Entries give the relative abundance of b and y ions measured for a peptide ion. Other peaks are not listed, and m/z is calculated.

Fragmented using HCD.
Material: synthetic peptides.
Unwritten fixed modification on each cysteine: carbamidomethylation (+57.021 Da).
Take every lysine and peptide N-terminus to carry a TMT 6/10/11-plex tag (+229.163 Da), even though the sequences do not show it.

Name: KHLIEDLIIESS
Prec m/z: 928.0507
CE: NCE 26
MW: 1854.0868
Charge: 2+
	193.082, int 10 = y2
	322.124, int 10 = y3
	587.428, int 30 = b1
	597.866, int 390 = b6(2+)
	654.408, int 709 = b7(2+)
	710.950, int 999 = b8(2+)
	724.487, int 10 = b2
	767.492, int 549 = b9(2+)
	832.013, int 559 = b10(2+)
	837.571, int 20 = b3
	875.529, int 190 = b11(2+)
	950.655, int 20 = b4
	1194.725, int 30 = b6
	1307.809, int 20 = b7
	1420.893, int 30 = b8

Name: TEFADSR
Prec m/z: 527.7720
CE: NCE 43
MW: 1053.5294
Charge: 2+
	175.119, int 350 = y1
	262.151, int 999 = y2
	331.218, int 60 = b1
	377.178, int 20 = y3
	448.215, int 10 = y4
	460.260, int 190 = b2
	595.283, int 50 = y5
	607.329, int 140 = b3
	678.366, int 70 = b4
	724.326, int 30 = y6
	793.393, int 260 = b5

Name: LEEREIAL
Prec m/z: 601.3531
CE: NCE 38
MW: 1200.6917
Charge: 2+
	132.102, int 341 = y1
	203.139, int 487 = y2
	343.254, int 585 = b1
	365.708, int 24 = y6(2+)
	379.224, int 682 = b4(2+)
	443.745, int 901 = b5(2+)
	472.297, int 999 = b2
	500.287, int 585 = b6(2+)
	535.806, int 585 = b7(2+)
	730.409, int 658 = y6
	757.441, int 122 = b4
	859.452, int 341 = y7
	999.567, int 49 = b6